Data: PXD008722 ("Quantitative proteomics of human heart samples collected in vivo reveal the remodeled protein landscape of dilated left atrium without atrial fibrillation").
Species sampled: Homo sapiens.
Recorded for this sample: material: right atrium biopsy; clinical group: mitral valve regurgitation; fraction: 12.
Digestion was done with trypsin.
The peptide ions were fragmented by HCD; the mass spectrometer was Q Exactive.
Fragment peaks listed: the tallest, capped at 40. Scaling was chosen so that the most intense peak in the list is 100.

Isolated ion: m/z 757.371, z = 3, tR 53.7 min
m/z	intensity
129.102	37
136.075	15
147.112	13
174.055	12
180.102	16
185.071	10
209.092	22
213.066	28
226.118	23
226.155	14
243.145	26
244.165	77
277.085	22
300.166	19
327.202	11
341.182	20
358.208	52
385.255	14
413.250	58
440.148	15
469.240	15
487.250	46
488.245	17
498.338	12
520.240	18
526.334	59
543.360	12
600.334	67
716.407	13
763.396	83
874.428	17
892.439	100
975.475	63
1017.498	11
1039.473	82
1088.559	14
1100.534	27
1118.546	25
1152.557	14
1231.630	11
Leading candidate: NKGIIW[Trp->Kynurenin]GEDTLM[Oxidation]EYLENPK - probable
Modified residues: oxidation to kynurenine on W6 and oxidation on M12
Formula: C100H156N24O34S
Share of listed intensity explained: 91%
Protein: Cytochrome c (CYCS, P99999)
Species: Homo sapiens
Observed mass: 2269.091 Da
Order not shown by the fragments: N1-K2, G7-D9
Identified fragments:
y1-H2O	129.102
Imm-Y	136.075
y1	147.112
b2-NH3	226.118
y2-H2O	226.155
b2	243.145
y2	244.165
int(M[Oxidation]E)	277.085
b3	300.166
y3-NH3	341.182
y3	358.208
a4	385.255
b4	413.250
int(M[Oxidation]EY)	440.148
y4-H2O	469.240
y4	487.250
y8-CH4SO^2	488.245
a5	498.338
y8^2	520.240
b5	526.334
y5	600.334
b6	716.407
y6	763.396
y7-H2O	874.428
y7	892.439
y8-CH4SO	975.475
b9	1017.498
y8	1039.473
y9-CH4SO	1088.559
b10-H2O	1100.534
b10	1118.546
y9	1152.557
b11	1231.630